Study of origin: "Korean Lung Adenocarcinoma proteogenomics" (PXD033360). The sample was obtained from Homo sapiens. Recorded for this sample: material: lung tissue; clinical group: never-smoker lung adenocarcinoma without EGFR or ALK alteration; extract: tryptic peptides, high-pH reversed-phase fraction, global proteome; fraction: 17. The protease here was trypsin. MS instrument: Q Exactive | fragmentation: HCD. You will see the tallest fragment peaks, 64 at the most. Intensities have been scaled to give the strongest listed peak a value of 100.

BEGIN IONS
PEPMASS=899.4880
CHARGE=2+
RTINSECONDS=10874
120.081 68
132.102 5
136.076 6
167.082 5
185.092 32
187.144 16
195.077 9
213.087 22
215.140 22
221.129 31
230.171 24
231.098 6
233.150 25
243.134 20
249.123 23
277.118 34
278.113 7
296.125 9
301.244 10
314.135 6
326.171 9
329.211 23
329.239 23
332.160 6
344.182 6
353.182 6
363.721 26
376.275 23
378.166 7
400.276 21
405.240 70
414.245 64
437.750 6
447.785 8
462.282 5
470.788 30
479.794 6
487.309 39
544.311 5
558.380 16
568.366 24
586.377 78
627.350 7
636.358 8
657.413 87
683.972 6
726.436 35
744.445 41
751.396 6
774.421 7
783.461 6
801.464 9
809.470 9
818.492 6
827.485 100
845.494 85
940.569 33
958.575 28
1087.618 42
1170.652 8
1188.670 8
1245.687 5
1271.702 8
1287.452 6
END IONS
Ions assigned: 132.102 is y1, 233.150 is y2, 329.239 is b1, 400.276 is b2, 487.309 is b3, 586.377 is b4, 657.413 is b5, 744.445 is b6, 845.494 is b7, 958.575 is b8, 1087.618 is b9, 1188.670 is b10, 215.140 is y2-18, 344.182 is y3-18, 568.366 is b4-18, 726.436 is b6-18, 827.485 is b7-18, 940.569 is b8-18, 1170.652 is b10-18, 1271.702 is b11-18, 301.244 is a1, 558.380 is a4, 213.087 is ET-18 internal, 221.129 is TF-28 internal, 231.098 is ET internal, 243.134 is LE internal, 249.123 is TF internal, 277.118 is FE internal, 378.166 is TFE internal, 120.081 is imm. F, 230.171 is intact tag
Proposed peptide: (tmt)-VASVASTLETTFETI (0.99)
Modifications: a TMT 6/10/11-plex tag on the N-terminus; Precursor mass error: +0.2 ppm; Species: Homo sapiens; Precursor neutral mass: 1796.961 Da; Order taken from the database: T11-E13